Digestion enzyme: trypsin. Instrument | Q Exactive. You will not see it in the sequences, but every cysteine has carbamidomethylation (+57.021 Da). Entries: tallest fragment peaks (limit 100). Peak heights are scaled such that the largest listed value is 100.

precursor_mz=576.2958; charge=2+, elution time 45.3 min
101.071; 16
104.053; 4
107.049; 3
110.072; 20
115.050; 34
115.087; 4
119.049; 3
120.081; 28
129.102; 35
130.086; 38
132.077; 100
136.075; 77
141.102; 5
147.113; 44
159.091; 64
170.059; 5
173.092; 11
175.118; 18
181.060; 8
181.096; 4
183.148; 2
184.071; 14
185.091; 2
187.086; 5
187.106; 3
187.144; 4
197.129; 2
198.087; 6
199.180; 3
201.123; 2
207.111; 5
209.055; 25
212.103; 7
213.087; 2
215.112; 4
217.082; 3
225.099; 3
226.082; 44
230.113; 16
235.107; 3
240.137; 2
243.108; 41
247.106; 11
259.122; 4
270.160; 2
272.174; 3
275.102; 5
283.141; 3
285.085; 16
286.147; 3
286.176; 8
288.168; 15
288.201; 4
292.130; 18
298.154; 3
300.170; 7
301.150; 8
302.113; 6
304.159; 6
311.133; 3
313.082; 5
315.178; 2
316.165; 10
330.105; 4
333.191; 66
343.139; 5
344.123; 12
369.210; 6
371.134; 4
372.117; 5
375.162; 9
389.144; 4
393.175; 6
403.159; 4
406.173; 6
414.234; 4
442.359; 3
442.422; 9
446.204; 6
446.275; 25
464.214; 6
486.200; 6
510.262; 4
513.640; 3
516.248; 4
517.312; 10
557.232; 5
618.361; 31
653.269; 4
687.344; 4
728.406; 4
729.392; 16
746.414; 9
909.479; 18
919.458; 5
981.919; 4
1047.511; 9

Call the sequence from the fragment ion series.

Charge 2+ and m/z 576.2958 put the neutral mass of the precursor at 1150.577 Da.

y-ion series, C-terminus onward, starting at 19.018 (water plus a proton):
y1 147.113: +128.095 = K
y2 333.191: +186.078 = W
y3 446.275: +113.084 = L/I
y4 517.312: +71.037 = A
y5 618.361: +101.049 = T
y6 746.414: +128.053 = Q
y7 909.479: +163.065 = Y
Step from the final y ion to the whole peptide (MH+): 242.11 = perhaps N + Q (order unknown)

From a start of one proton (1.007), the b ions read from the N-terminal end:
b2 243.108: +242.101 = perhaps N + Q (order unknown)
b3 406.173: +163.065 = Y

So far the sequence reads [gap 242.101]YQTALWK, with masses in place of the unread parts. Any L could be I.

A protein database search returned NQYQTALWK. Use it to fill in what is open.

242.101 Da is NQ, whose residues add up to 242.102.
Whole peptide: calculated 1150.577 Da, measured 1150.577.

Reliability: 99%
Fragment matches: 136.075 is imm. Y, 333.191 is y2, 159.091 is imm. W, 226.082 is b2-NH3, 147.113 is y1, 243.108 is b2, 130.086 is y1-NH3, 129.102 is y1-H2O, 618.361 is y5, 446.275 is y3, 292.130 is int. QY, 909.479 is y7, 230.113 is int. QT, 729.392 is y6-NH3, 101.071 is imm. Q, 173.092 is int. TA, 316.165 is y2-NH3, 517.312 is y4, 746.414 is y6, 286.176 is int. TAL, 301.150 is int. QTA, 300.170 is int. LW, 212.103 is int. QT-H2O, 406.173 is b3, 393.175 is int. YQT, 464.214 is int. YQTA, 389.144 is b3-NH3, 728.406 is y6-H2O, 215.112 is a2, 414.234 is int. QTAL, 272.174 is int. LW-CO, 283.141 is int. QTA-H2O, 225.099 is b2-H2O